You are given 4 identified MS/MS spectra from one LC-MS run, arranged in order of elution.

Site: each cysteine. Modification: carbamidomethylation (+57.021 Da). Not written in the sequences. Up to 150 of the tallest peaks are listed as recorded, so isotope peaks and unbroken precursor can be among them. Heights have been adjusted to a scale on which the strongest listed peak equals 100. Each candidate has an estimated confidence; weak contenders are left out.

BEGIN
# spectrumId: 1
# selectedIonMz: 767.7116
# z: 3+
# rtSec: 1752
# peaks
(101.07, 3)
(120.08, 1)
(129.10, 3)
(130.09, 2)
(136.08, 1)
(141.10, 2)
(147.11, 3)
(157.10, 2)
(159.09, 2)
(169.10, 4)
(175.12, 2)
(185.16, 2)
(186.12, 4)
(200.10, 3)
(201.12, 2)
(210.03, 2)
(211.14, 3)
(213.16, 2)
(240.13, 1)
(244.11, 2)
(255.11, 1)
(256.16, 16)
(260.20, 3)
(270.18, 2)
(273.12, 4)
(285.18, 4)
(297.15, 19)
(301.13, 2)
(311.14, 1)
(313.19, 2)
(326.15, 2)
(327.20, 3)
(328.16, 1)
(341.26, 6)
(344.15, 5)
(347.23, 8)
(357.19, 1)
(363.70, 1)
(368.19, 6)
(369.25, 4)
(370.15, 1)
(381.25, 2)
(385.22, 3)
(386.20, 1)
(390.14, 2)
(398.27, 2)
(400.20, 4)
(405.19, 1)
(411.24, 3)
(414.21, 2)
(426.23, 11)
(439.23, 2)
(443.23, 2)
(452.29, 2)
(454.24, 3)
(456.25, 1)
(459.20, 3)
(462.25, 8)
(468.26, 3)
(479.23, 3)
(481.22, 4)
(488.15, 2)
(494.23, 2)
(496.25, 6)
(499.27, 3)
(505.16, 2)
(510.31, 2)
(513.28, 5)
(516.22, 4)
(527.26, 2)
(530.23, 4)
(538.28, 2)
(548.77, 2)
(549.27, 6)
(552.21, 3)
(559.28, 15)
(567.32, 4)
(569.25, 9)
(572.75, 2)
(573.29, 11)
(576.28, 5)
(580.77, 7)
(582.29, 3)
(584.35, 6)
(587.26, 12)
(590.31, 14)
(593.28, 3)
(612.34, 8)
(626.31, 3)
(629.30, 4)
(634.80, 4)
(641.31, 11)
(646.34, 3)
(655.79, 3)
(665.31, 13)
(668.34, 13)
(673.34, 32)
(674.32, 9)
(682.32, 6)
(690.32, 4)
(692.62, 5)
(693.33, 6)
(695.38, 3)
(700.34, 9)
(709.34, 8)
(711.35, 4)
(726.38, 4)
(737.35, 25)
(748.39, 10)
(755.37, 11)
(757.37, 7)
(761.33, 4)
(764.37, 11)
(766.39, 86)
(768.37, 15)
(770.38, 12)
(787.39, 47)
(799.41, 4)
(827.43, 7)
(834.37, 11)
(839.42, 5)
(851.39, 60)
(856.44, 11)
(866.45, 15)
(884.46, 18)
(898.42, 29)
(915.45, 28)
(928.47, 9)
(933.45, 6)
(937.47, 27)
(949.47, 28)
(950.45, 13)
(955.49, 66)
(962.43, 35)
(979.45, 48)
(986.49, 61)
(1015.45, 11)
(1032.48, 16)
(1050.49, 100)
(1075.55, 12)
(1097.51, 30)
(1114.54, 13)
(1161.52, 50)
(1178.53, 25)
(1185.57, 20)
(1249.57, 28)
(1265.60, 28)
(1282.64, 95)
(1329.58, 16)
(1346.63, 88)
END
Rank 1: VGVIGWGSQAPAQAQNM[Oxidation]QDSLK
Reliability: very strong, 99%
Order not shown by the fragments: V1-G2, G5-W6, G7-Q9
Peak annotations: 101.07: Q immonium, 129.10: a2, 130.09: y1-17, 141.10: AP-28 internal, 147.11: y1, 157.10: b2, 159.09: W immonium, 169.10: AP internal, 185.16: VI-28 internal, 200.10: QA internal, 201.12: SL internal, 213.16: VI internal, 240.13: APA internal, 244.11: GW internal, 255.11: GSQ-18 internal, 256.16: b3, 260.20: y2, 270.18: GVI internal, 273.12: GSQ internal, 297.15: QAP internal, 301.13: GWG internal, 327.20: GVIG internal, 328.16: QAQ internal, 341.26: a4, 344.15: GSQA internal, 347.23: y3, 357.19: IGW internal, 368.19: QAPA internal, 369.25: b4, 390.14: QNM[Oxidation] internal, 414.21: IGWG internal, 459.20: WGSQ internal, 462.25: y4, 481.22: y8-18^2, 496.25: PAQAQ internal, 573.29: y5-17, 580.77: y10-18^2, 584.35: a6, 590.31: y5, 612.34: b6, 665.31: y12-17^2, 700.34: y13-18^2, 709.34: y13^2, 737.35: y6, 787.39: y7-64, 834.37: y7-17, 851.39: y7, 866.45: b9-18, 884.46: b9, 915.45: y8-64, 937.47: b10-18, 955.49: b10, 962.43: y8-17, 979.45: y8, 986.49: y9-64, 1032.48: y9-18, 1050.49: y9, 1114.54: y10-64, 1161.52: y10-17, 1178.53: y10, 1185.57: y11-64, 1249.57: y11, 1282.64: y12-64, 1346.63: y12

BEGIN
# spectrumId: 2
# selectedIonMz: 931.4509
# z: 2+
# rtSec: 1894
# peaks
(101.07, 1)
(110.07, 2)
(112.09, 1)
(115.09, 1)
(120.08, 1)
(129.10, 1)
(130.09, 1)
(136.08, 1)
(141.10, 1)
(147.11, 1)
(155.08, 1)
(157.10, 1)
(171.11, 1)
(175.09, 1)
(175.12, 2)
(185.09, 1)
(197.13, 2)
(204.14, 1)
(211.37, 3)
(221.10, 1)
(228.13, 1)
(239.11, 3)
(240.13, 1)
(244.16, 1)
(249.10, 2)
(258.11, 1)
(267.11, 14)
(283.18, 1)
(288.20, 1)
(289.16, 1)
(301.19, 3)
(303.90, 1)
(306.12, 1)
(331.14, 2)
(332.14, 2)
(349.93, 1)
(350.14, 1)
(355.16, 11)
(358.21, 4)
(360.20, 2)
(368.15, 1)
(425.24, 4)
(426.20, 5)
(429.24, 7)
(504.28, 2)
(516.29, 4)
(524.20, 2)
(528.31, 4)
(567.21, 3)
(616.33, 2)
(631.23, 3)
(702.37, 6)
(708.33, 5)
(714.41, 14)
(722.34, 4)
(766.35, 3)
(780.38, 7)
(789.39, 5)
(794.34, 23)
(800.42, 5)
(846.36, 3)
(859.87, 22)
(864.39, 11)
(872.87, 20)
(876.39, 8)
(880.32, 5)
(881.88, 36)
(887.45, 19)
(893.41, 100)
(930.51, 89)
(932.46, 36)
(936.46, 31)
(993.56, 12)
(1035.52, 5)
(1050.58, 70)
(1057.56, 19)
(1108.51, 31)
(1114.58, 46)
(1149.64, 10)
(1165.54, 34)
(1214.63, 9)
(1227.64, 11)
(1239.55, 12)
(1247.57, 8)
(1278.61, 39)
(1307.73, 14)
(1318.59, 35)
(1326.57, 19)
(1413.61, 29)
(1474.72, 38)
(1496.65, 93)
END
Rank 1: MAQCGTVGPVM[Oxidation]PLSELR
Reliability: strong, 90%
Order not shown by the fragments: M1-Q3, C4-V7, P9-M11, P12-L13, S14-E15
Peak annotations: 101.07: Q immonium, 112.09: R-17 immonium, 175.09: a2, 175.12: y1, 288.20: y2, 331.14: b3, 504.28: y4, 631.23: b6-18, 714.41: y6, 1050.58: y10-64, 1057.56: y9, 1114.58: y10, 1307.73: y13-64

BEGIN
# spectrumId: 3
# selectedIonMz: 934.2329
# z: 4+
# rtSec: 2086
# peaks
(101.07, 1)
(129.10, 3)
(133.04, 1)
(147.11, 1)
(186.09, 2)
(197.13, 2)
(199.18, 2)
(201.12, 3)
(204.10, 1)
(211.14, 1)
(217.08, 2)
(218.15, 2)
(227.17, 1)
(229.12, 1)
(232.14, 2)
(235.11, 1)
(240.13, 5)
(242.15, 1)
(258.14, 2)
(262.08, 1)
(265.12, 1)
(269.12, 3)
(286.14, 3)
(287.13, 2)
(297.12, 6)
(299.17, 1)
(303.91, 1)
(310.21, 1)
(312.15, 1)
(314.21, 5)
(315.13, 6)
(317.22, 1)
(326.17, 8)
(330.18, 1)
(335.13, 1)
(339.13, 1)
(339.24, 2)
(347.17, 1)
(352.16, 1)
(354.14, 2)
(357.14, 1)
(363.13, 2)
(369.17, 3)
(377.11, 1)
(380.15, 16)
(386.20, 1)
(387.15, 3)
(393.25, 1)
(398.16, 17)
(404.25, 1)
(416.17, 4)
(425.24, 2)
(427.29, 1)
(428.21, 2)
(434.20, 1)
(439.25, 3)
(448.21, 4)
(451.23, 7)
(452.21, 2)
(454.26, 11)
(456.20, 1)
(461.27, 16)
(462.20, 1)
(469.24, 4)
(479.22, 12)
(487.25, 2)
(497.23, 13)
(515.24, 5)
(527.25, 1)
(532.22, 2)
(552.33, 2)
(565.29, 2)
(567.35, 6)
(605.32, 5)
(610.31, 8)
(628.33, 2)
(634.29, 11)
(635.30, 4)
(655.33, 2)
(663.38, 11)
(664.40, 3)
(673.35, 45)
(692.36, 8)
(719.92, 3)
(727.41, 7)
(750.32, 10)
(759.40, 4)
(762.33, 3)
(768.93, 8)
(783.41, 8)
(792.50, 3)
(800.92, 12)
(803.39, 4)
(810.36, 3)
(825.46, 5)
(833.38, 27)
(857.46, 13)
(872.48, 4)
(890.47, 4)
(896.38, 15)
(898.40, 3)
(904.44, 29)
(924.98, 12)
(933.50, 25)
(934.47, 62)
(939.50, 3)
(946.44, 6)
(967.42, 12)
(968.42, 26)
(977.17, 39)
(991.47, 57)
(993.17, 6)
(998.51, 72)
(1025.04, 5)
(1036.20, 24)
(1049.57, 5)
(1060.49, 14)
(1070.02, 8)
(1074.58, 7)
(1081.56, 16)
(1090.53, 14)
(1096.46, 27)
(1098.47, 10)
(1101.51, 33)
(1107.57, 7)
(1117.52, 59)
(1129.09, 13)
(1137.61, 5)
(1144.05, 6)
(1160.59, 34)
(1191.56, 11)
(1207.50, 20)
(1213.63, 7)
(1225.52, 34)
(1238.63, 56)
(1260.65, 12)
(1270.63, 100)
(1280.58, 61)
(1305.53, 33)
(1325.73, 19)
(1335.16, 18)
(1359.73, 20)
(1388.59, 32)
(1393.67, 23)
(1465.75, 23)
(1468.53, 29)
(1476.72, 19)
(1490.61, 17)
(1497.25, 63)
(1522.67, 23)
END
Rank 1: EGQTVILPVEKPIKPEGHLQM[Oxidation]LYGNLCPDGSVAK
Reliability: strong, 90%
Order not shown by the fragments: E1-Q3, P8-K11, P12-K14, P15-M21, N25-L26, P28-D29
Peak annotations: 101.07: Q immonium, 129.10: y1-18, 133.04: C(cam) immonium, 147.11: y1, 201.12: y2-17, 218.15: y2, 240.13: SVA-18 internal, 258.14: SVA internal, 287.13: a3, 297.12: b3-18, 310.21: LPV internal, 314.21: TVI internal, 315.13: b3, 317.22: y3, 326.17: PVE internal, 335.13: YGN internal, 339.24: KPI internal, 357.14: PDGS internal, 386.20: GQTV internal, 398.16: b4-18, 404.25: y4, 416.17: b4, 427.29: TVIL internal, 439.25: LPVE internal, 454.26: PVEK internal, 456.20: PDGSV internal, 461.27: y5, 487.25: a5, 497.23: b5-18, 515.24: b5, 610.31: b6-18, 628.33: b6, 655.33: y7-18, 664.40: PVEKPI internal, 673.35: y7, 762.33: y14-17^2, 833.38: y8, 998.51: y27^3, 1036.20: y28^3, 1060.49: y10, 1101.51: y20^2, 1117.52: y11, 1238.63: y23-64^2, 1270.63: y23^2, 1280.58: y12, 1393.67: y13, 1497.25: y27^2, 1522.67: y14-18

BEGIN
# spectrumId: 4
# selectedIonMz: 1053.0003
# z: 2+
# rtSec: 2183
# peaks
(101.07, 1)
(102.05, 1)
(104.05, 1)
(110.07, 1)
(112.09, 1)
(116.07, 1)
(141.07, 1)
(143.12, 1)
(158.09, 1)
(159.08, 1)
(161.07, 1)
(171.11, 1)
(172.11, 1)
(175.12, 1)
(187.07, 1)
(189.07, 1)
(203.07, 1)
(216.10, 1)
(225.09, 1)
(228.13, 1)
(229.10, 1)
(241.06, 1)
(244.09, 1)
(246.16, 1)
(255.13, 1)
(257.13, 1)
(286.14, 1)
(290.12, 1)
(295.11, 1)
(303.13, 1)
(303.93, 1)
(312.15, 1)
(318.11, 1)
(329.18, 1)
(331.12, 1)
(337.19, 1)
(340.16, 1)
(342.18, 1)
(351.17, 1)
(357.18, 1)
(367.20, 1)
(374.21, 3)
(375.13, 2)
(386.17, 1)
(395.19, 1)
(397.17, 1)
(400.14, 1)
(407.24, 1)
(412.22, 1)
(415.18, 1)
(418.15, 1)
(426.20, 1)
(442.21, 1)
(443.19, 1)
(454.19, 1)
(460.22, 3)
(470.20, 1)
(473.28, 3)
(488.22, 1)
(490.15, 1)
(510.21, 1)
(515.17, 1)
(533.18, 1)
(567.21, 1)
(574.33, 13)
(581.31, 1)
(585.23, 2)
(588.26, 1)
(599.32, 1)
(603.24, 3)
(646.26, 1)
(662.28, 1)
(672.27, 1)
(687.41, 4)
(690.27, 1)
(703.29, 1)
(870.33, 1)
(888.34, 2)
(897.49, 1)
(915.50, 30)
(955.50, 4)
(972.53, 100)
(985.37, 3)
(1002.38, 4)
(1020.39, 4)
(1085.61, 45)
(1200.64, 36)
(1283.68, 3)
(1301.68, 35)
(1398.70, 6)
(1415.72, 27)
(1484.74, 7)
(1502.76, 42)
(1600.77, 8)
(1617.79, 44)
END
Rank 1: MGEGLDSNTDIGPMITVQAR
Reliability: very strong, 99%
Order not shown by the fragments: M1-G2, P13-M14
Peak annotations: 101.07: Q immonium, 102.05: E immonium, 104.05: M immonium, 112.09: R-17 immonium, 143.12: GL-28 internal, 158.09: y1-17, 159.08: GE-28 internal, 161.07: a2, 171.11: GL internal, 175.12: y1, 187.07: GE internal, 189.07: b2, 203.07: DS internal, 216.10: NT internal, 228.13: VQ internal, 229.10: PM internal, 244.09: GEG internal, 246.16: y2, 290.12: a3, 303.13: SNT internal, 318.11: b3, 329.18: TVQ internal, 331.12: NTD internal, 342.18: PMI internal, 357.18: GEGL internal, 374.21: y3, 375.13: b4, 415.18: EGLD internal, 418.15: DSNT internal, 460.22: a5, 470.20: b5-18, 473.28: y4, 488.22: b5, 574.33: y5, 585.23: b6-18, 603.24: b6, 662.28: a7, 672.27: b7-18, 687.41: y6, 690.27: b7, 888.34: b9-17, 897.49: y8-18, 915.50: y8, 955.50: y9-17, 972.53: y9, 1002.38: b10-18, 1020.39: b10, 1085.61: y10, 1200.64: y11, 1283.68: y12-18, 1301.68: y12, 1398.70: y13-17, 1415.72: y13, 1484.74: y14-18, 1502.76: y14, 1600.77: y15-17, 1617.79: y15

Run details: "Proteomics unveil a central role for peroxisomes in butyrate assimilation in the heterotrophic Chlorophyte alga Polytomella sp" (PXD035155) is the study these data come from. The sample analysed here came from Polytomella sp. SAG 198.80. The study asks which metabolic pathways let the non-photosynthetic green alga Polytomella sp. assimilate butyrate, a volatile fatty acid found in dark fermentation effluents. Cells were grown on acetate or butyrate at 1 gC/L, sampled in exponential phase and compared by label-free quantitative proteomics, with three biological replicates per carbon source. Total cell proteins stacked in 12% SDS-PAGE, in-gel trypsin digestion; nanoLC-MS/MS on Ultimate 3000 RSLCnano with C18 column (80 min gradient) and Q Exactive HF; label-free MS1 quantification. Experimental condition: strain: SAG 198.80; material: cells; medium: HBP medium with butyrate (1 gC/L); time: exponential growth phase. Protease for the digest: trypsin. Mass spectrometer used: Q Exactive HF.